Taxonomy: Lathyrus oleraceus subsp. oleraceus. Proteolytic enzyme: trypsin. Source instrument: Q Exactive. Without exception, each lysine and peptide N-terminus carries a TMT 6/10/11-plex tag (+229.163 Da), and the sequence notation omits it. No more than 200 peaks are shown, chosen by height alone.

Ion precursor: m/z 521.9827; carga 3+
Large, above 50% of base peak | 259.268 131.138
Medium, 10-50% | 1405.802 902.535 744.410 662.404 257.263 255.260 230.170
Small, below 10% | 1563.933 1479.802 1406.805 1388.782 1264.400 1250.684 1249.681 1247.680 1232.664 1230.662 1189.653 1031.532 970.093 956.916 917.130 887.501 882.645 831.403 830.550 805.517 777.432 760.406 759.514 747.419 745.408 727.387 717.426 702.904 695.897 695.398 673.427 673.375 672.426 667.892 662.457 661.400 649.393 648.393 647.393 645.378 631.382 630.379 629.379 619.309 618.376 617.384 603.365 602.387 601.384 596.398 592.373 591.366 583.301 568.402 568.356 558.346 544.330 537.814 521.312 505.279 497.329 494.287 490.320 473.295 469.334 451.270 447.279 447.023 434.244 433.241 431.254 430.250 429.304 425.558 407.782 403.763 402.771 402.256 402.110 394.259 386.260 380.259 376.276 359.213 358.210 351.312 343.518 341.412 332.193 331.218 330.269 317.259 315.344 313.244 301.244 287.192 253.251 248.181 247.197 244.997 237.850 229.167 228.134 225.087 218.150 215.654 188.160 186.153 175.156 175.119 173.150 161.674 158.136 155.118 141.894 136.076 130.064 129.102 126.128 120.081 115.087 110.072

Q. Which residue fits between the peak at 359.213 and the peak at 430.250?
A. A difference of 71.037 is observed; it matches alanine (A), residue mass 71.037.

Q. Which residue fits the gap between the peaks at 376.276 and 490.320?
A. The spacing of 114.044 matches asparagine (N), whose residue mass is 114.043.

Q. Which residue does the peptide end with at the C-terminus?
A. Lysine (K).

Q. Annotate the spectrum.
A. {"376.28": "y1", "490.32": "y2", "591.37": "y3", "662.40": "y4", "777.43": "y5", "603.37": "y7 2+", "359.21": "b1", "430.25": "b2", "394.26": "b3 2+", "902.54": "b4", "537.81": "b6 2+", "473.30": "y2-NH3", "645.38": "y4-NH3", "760.41": "y5-NH3", "331.22": "a1", "402.26": "a2", "759.51": "a3", "1563.93": "precursor", "544.33": "int. AKD", "230.17": "cleaved tag", "126.13": "reporter ion", "131.14": "reporter ion", "431.25": "b2 isotope", "592.37": "y3 isotope"}

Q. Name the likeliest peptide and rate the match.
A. EAKDATNK
Conf.: confident
Other possibilities: -

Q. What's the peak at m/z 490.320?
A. Peak at m/z 490.320, assigned y2: the last 2 residues (NK), charge 1+.